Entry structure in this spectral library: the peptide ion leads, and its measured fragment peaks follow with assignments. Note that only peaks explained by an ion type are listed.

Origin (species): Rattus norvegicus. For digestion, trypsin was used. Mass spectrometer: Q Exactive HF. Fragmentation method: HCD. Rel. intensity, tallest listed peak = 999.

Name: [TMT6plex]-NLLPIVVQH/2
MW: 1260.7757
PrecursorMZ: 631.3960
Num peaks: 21
101.07 202 imm Q
110.07 543 imm H
156.08 999 y1
230.17 561 cleaved tag
266.12 189 y2-H2O
267.11 346 y2-NH3
284.13 98 y2
310.21 64 PIV internal
344.21 116 b1
383.20 111 y3
429.31 47 a2
457.30 287 b2
542.39 46 a3
570.38 886 b3
622.88 44 prec-NH3 2+
667.44 47 b4
692.41 39 y6
752.52 53 a5
780.52 498 b5
879.59 378 b6
978.66 216 b7
Estimated confidence: near certain, 99%

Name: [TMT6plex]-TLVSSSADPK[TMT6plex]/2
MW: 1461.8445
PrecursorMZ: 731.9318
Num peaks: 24
230.17 176 cleaved tag
303.22 16 a1
331.22 70 b1
376.28 74 y1
416.31 13 a2
444.30 97 b2
473.33 999 y2
515.38 11 a3
543.37 114 b3
588.35 17 y3
630.41 44 b4
659.39 12 y4
717.43 33 b5
722.93 48 prec-H2O 2+
729.39 10 y5-NH3
746.43 20 y5
804.46 20 b6
833.45 15 y6
875.51 20 b7
920.49 53 y7
972.53 18 b8-H2O
990.53 552 b8
1019.56 26 y8
1132.64 20 y9
Estimated confidence: near certain, 99%

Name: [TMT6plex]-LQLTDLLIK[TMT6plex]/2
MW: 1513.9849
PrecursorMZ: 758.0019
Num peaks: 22
101.07 55 imm Q
230.17 999 cleaved tag
315.26 183 a1
343.25 510 b1
376.28 983 y1
471.31 296 b2
489.36 295 y2
584.40 149 b3
602.45 121 y3
685.45 85 b4
715.53 341 y4
749.00 98 prec-H2O 2+
749.48 498 prec-NH3 2+
782.46 103 b5-H2O
800.47 399 b5
830.55 116 y5
913.55 193 b6
931.60 163 y6
1026.64 220 b7
1044.69 162 y7
1139.73 154 b8
1172.74 164 y8
Estimated confidence: near certain, 99%

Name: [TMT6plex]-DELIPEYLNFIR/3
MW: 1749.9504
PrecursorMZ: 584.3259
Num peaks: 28
102.06 33 imm E
120.08 999 imm F
136.08 295 imm Y
175.12 115 y1
199.11 209 PE-CO internal
227.10 230 PE internal
230.17 181 cleaved tag
262.12 56 NF internal
277.16 23 YL internal
288.20 40 y2
317.20 31 a1
345.20 50 b1
375.20 34 LNF internal
390.17 69 PEY internal
446.25 38 a2
474.24 356 b2
526.28 37 y8 2+
532.29 41 y4-NH3
549.32 157 y4
559.33 108 a3
587.32 719 b3
662.40 114 y5
672.41 66 a4
700.41 327 b4
825.46 310 y6
926.50 38 b6
954.51 120 y7
1051.56 271 y8
Estimated confidence: near certain, 99%